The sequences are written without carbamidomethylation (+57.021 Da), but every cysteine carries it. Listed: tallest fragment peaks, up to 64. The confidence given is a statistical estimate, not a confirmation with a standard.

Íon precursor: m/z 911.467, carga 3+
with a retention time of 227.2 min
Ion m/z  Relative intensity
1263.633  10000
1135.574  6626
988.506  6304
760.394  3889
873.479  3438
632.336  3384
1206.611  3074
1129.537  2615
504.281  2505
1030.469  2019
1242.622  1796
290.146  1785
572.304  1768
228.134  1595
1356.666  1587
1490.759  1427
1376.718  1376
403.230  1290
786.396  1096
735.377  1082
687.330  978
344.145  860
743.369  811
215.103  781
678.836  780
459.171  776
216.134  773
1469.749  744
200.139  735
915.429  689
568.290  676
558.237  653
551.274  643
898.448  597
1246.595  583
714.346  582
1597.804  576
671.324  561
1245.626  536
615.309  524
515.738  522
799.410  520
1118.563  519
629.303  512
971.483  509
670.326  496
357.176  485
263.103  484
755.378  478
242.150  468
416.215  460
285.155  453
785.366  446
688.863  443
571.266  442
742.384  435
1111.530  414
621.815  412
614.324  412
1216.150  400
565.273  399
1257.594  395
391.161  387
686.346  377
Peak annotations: 290.15 = y2, 403.23 = y3, 504.28 = y4, 632.34 = y5, 760.39 = y6, 873.48 = y7, 988.51 = y8, 1135.57 = y9, 568.29 = y9++, 1206.61 = y10, 1263.63 = y11, 1376.72 = y12, 688.86 = y12++, 1490.76 = y13, 216.13 = b2, 416.22 = b4, 572.30 = b6, 687.33 = b7, 786.40 = b8, 1030.47 = b10, 515.74 = b10++, 1129.54 = b11, 565.27 = b11++, 1242.62 = b12, 621.82 = b12++, 1356.67 = b13, 678.84 = b13++, 1469.75 = b14, 735.38 = b14++, 1597.80 = b16, 799.41 = b16++, 614.32 = y5-H2O, 615.31 = y5-NH3, 742.38 = y6-H2O, 743.37 = y6-NH3, 971.48 = y8-NH3, 1245.63 = y11-H2O, 1111.53 = b11-H2O, 670.33 = b13-NH3++, 755.38 = b15-NH3++, 200.14 = internal LN-CO, 215.10 = internal VD, 228.13 = internal LN, 242.15 = internal LQ, 263.10 = internal FD, 285.16 = internal NLG, 344.15 = internal DVE, 357.18 = internal DLQ, 391.16 = internal GAFD, 459.17 = internal DVED
Leading candidate: SKEAGVDVEDVLNLGAFDLQQTLDR
Chance of being right: 99%
Elemental formula: C117H190N32O43 | Calculated monoisotopic mass: 2731.3665 Da | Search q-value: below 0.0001 | Precursor neutral mass: 2731.379 Da | Stretches of unproven order: S1-K2, E3-A4, G5-V6, E9-D10, D24-R25

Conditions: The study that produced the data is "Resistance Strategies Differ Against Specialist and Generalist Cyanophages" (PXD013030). Peptides were generated by digestion with trypsin. The mass spectrometer used was Q Exactive, with HCD as the fragmentation method.